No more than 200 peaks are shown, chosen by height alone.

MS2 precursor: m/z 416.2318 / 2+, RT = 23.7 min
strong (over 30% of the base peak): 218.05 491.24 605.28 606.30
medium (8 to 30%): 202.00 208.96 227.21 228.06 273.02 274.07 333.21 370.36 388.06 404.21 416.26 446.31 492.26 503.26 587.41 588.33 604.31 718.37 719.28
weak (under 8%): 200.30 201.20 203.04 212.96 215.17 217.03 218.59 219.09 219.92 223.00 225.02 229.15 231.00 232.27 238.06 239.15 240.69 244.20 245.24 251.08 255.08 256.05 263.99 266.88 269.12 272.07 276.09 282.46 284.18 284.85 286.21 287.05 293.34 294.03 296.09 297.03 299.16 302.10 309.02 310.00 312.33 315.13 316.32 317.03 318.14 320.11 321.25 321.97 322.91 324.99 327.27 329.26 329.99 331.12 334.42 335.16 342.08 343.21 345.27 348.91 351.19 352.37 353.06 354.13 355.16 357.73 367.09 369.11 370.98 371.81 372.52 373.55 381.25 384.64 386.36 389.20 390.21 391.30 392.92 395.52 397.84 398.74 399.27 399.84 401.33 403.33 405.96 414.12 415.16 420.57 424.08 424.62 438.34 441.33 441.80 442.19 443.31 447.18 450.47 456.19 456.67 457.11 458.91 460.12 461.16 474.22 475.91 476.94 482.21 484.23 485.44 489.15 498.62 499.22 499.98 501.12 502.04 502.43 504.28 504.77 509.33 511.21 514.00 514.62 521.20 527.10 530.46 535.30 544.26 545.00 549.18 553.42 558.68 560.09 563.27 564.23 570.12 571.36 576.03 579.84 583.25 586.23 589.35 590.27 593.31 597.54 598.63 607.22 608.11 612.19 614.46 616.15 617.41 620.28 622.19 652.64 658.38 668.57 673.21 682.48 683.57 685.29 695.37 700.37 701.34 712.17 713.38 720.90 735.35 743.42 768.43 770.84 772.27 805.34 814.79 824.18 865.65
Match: LLNSADAK
Match confidence: confident
Mods: none
Molecular formula: C35H62N10O13
Error: -0.9 ppm
Backbone bonds with an ion: 6 of 7
Peak assignments: 218.05 -> y2 | 227.21 -> b2 | 315.13 -> y3-H2O | 333.21 -> y3 | 404.21 -> y4 | 474.22 -> y5-NH3 | 482.21 -> b5-NH3 | 491.24 -> y5 | 492.26 -> y5 isotope | 499.22 -> b5 | 588.33 -> y6-NH3 | 589.35 -> y6-NH3 isotope | 605.28 -> y6 | 606.30 -> y6 isotope | 700.37 -> y7-H2O | 718.37 -> y7

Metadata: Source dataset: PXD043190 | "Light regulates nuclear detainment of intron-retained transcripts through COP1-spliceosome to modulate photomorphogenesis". The specimen is from Arabidopsis thaliana. Recorded for this sample: genotype: DCS6 overexpression (YFP tag); treatment: immunoprecipitation bait DCS6 (YFP tag). Protease used: trypsin. Measured on Orbitrap Fusion (HCD). MS2 resolution: low (0.5 m/z tolerance).